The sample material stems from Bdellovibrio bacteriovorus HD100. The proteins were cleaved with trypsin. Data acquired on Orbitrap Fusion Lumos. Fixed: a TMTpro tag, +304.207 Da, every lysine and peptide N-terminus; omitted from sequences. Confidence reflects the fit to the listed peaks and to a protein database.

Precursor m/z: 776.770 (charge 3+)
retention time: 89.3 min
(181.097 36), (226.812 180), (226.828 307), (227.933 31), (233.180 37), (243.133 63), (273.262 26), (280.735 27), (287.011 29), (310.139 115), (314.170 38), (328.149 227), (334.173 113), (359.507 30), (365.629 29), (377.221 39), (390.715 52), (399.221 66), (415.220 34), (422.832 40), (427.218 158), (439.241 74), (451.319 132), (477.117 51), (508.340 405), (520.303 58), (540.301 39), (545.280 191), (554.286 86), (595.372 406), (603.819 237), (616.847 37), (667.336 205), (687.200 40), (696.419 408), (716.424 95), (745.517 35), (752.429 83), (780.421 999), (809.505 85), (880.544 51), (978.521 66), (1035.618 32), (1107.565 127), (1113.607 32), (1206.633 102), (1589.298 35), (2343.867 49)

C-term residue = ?
Lysine, written K.

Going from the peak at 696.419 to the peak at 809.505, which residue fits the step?
The separation is 113.086, consistent with leucine or isoleucine (L/I) at residue mass 113.084.

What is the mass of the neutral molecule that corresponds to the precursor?
Applying (m/z − 1.00728) × 3 yields 2327.288 Da.

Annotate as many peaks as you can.
- y1 +K, 451.319
- y2 +G, 508.340
- y3 +S, 595.372
- y4 +T, 696.419
- y5 +I, 809.505
- y6 +A, 880.544
- b2 +TN, 520.303
- b3 +M[Oxidation], 667.336
- b4 +I, 780.421
- b6 +PT, 978.521
- b7 +E, 1107.565
- b8 +V, 1206.633
- b4-CH4SO, 716.424
- a4, 752.429
- int LE, 243.133
- int PTE-H2O, 310.139
- int LEA, 314.170
- int PTE, 328.149
- int EAIT, 415.220
- int PTEV, 427.218
- int PTEVL, 540.301

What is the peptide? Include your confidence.
TNM[Oxidation]IPTEVLEAITSGK
Posterior probability: 99%

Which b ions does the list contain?
b2, b3, b4, b6, b7 and b8.

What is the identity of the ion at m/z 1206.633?
The peak at m/z 1206.633 is assigned to b8, which represents the first 8 residues (TNMIPTEV), charge 1+.